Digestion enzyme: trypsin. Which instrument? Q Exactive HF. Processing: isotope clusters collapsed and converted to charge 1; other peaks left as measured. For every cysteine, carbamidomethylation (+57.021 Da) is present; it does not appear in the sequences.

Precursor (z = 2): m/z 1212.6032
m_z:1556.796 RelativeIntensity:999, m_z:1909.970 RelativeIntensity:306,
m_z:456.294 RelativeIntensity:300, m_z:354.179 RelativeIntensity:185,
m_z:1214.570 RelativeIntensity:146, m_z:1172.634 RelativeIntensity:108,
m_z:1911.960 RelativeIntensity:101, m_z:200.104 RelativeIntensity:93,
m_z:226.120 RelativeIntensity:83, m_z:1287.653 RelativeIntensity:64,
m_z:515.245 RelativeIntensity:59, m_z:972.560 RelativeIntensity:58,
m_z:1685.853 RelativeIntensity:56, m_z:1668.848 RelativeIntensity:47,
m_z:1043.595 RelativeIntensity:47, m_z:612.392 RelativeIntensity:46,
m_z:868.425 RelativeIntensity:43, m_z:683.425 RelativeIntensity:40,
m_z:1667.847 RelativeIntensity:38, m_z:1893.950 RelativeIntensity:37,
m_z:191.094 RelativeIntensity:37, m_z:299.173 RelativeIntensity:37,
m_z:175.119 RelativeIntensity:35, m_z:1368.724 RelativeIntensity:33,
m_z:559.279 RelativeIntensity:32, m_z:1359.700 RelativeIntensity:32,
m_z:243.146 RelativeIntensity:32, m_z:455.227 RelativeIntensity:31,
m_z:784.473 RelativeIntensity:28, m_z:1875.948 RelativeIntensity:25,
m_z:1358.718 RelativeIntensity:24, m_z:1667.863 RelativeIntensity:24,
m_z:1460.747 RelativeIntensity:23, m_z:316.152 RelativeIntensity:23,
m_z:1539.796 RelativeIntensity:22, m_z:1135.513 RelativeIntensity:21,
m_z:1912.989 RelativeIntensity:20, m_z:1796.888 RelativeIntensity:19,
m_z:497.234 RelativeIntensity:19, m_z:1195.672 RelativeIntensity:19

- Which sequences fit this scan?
  AQVDTPQQPTADEASTTAGVPALR
Chance of being right: 0.99

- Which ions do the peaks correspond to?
  m/z 175.119: y(1)
m/z 200.104: b(2)
m/z 226.120: int(PQ)
m/z 299.173: b(3)
m/z 316.152: int(VDT)
m/z 354.179: int(PQQ)
m/z 455.227: int(TPQQ)
m/z 456.294: y(4)
m/z 497.234: b(5)-H2O
m/z 515.245: b(5)
m/z 612.392: y(6)
m/z 683.425: y(7)
m/z 784.473: y(8)
m/z 868.425: b(8)
m/z 972.560: y(10)
m/z 1043.595: y(11)
m/z 1172.634: y(12)
m/z 1287.653: y(13)
m/z 1358.718: y(14)
m/z 1539.796: y(16)-NH3
m/z 1556.796: y(16)
m/z 1667.847: y(17)-NH3
m/z 1668.848: y(17)-NH3 M+1
m/z 1909.970: y(19)

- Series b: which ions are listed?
  b2, b3, b5 and b8.

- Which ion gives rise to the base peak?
  m/z 1556.796 is y(16): the last 16 residues (PTADEASTTAGVPALR), charge 1+.